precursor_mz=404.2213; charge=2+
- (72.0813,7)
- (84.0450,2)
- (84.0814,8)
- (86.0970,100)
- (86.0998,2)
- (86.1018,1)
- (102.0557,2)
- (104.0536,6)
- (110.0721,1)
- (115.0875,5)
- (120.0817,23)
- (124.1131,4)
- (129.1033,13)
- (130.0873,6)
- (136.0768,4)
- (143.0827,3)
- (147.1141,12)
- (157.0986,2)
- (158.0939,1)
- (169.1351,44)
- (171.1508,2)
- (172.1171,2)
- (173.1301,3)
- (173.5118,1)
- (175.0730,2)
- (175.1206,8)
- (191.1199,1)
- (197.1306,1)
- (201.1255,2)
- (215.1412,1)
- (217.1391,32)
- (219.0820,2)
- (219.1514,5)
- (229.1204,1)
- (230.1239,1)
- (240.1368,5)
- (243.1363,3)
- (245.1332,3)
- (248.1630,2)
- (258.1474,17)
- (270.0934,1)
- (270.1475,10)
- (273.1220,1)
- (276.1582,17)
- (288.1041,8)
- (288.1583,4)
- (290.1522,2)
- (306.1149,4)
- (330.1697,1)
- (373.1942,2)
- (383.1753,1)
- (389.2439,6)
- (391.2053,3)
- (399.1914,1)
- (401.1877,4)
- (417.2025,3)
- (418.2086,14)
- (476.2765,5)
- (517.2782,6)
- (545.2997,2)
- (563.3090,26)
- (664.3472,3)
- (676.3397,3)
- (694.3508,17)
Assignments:
86.0970	L/I immonium
217.1391	a2
563.3090	y5
694.3508	y6
276.1582	y2
258.1474	y2-H2O
129.1033	y1-H2O
147.1141	y1
270.1475	int(SSI-H2O)
84.0814	K-NH3 immonium
288.1041	int(MSS-H2O)
104.0536	M immonium
130.0873	y1-NH3
389.2439	y3
476.2765	y4
401.1877	b4-H2O
306.1149	int(MSS)
288.1583	int(SSI)
243.1363	int(IE)
245.1332	b2
417.2025	int(SSIE)
173.1301	int(SI-CO)
676.3397	y6-H2O
545.2997	y5-H2O
201.1255	int(SI)
219.0820	int(MS)
102.0557	E immonium
175.0730	int(SS)
84.0450	E-H2O immonium
330.1697	int(SIE)
215.1412	int(IE-CO)
Suggested sequence: IMSSIEK
Reliability: very high, 99%
Other possibilities: none
Elemental formula: C34H62N8O12S | Matched intensity: 67% | Bond coverage: 6 of 6 | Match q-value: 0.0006 | Taxon: Saccharomyces cerevisiae | Neutral mass: 806.428 Da | Order taken from the database: none

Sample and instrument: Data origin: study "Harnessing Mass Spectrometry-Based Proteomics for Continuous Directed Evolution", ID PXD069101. The analysed material came from Saccharomyces cerevisiae. The sample: method: nano C18 LC, Orbitrap Fusion DDA, label-free. Enzymatic digestion was performed using trypsin. Fragmentation: HCD.